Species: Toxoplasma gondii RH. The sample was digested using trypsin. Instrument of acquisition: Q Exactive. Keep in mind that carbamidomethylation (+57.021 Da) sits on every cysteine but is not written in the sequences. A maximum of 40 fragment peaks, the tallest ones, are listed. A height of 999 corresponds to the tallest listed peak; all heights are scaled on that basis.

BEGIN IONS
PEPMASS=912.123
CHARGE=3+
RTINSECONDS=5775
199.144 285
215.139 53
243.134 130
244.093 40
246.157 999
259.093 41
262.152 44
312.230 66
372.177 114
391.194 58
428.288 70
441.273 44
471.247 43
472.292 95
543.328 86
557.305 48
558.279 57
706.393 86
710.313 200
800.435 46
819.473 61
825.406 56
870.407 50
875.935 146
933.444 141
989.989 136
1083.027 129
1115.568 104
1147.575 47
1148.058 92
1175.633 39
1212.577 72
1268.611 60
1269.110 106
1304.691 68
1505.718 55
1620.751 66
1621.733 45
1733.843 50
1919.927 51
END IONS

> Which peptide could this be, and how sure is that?
* VVLEEWLDTYAGKDWESRPVDAR (almost certain, 99%)

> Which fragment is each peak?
{"246.157": "y2", "557.305": "y5", "800.435": "y7", "1115.568": "y9", "558.279": "y9++", "825.406": "y14++", "875.935": "y15++", "933.444": "y16++", "989.989": "y17++", "1083.027": "y18++", "1268.611": "y21++", "199.144": "b2", "312.230": "b3", "441.273": "b4", "1212.577": "y10-H2O", "1733.843": "y15-NH3", "215.139": "int(LE-CO)", "243.134": "int(LE)", "259.093": "int(EE)", "372.177": "int(LEE)", "471.247": "int(VLEE)", "1269.110": "y21++ M+1"}

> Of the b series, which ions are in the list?
b2, b3 and b4.

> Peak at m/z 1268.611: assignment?
The ion y21++ accounts for m/z 1268.611: the last 21 residues (LEEWLDTYAGKDWESRPVDAR), charge 2+.

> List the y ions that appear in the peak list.
y2, y5, y7, y9, y14, y15, y16, y17, y18 and y21.

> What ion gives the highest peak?
Identity of m/z 246.157: y2 - the last 2 residues (AR), charge 1+.